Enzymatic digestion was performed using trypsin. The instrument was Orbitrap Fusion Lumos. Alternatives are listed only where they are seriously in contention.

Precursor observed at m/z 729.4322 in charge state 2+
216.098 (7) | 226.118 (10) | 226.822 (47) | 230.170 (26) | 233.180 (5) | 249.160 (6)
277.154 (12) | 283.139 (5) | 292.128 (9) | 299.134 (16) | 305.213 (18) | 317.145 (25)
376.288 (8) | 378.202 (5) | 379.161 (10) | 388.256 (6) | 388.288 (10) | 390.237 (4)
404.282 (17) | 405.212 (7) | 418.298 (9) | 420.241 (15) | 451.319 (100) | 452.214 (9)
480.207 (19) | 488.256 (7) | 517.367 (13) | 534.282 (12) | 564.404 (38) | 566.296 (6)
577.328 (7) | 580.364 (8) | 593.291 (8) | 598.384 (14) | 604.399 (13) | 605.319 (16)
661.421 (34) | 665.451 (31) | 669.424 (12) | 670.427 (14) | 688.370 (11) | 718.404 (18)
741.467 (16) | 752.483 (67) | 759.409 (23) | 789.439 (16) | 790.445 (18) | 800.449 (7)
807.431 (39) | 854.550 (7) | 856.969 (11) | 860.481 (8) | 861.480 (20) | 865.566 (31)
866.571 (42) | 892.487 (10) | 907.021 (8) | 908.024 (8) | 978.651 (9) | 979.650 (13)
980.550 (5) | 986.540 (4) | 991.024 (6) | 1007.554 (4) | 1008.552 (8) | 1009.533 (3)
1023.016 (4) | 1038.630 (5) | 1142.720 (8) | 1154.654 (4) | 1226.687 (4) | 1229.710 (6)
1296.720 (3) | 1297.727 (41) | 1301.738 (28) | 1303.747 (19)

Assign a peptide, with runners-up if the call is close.
- [+304.2071]-DNALAAFK[+304.2071] - 99%

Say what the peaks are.
451.32 = y1, 598.38 = y2, 669.42 = y3, 1038.63 = y7, 420.24 = b1, 534.28 = b2, 605.32 = b3, 718.40 = b4, 789.44 = b5, 860.48 = b6, 1007.55 = b7, 577.33 = a3, 305.21 = cleaved tag

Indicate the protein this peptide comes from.
Phenylalanine--tRNA ligase alpha subunit (pheS, Q6MMJ2), residues 11 to 18.

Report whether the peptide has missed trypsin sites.
No missed sites.

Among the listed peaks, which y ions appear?
y1, y2, y3 and y7.